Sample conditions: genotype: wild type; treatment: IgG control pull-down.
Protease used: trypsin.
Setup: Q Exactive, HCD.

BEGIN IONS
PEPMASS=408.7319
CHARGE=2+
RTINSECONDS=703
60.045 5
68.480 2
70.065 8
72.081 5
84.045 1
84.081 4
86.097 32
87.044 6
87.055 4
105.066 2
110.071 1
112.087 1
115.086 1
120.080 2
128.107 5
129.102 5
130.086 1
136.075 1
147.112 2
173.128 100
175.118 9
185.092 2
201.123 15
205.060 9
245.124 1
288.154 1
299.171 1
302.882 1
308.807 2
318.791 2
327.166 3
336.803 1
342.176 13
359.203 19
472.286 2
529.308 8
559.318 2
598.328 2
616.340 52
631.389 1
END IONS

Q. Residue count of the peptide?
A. Residue count: 8.

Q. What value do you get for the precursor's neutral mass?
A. That works out to 815.449 Da: (m/z − 1.00728) × 2.

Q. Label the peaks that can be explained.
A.
60.045 → a1
70.065 → imm P
86.097 → imm L/I
112.087 → imm R-NH3
173.128 → a2
175.118 → y1
185.092 → PS internal
201.123 → b2
245.124 → y2-NH3
288.154 → b3
327.166 → b4-H2O
342.176 → y3-NH3
359.203 → y3
472.286 → y4
529.308 → y5
598.328 → y6-H2O
616.340 → y6

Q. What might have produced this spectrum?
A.
1. SISGIPSR - 0.99

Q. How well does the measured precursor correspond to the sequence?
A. The error is -1.1 ppm relative to the theoretical m/z of 408.7323.

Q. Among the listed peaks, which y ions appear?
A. y1, y3, y4, y5 and y6.

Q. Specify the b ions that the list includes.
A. b2 and b3.